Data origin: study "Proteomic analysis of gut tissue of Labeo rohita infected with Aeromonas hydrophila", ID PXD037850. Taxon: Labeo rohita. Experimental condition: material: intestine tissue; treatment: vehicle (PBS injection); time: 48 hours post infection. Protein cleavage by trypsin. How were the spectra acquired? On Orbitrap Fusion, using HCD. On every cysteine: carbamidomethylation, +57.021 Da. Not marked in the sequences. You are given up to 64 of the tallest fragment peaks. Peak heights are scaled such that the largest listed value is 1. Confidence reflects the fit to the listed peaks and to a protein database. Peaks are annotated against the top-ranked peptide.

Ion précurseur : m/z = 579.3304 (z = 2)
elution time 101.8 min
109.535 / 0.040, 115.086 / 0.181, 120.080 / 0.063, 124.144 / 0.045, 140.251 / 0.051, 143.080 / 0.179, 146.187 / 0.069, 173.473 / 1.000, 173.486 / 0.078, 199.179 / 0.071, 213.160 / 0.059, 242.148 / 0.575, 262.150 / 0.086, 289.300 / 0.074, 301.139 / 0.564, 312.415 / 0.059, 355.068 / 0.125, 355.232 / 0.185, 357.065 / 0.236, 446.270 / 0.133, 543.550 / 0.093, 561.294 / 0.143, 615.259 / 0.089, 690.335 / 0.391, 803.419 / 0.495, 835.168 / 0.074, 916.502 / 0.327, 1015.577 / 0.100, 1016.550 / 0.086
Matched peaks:
115.086 → a1
143.080 → b1
213.160 → int(VL)
242.148 → b2
262.150 → y2
355.232 → b3
446.270 → y4
561.294 → y5
690.335 → y6
803.419 → y7
916.502 → y8
1015.577 → y9
Peptide call: (+43.01)-VVLLEDLASR
Conf.: 85%
Chemical formula: C50H88N14O17; Monoisotopic mass: 1156.6452 Da; Precursor mass error: +0.9 ppm; Explained intensity: 50%; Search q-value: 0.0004; Precursor neutral mass: 1156.646 Da; Order not fixed by the main ion series: L7-A8, S9-R10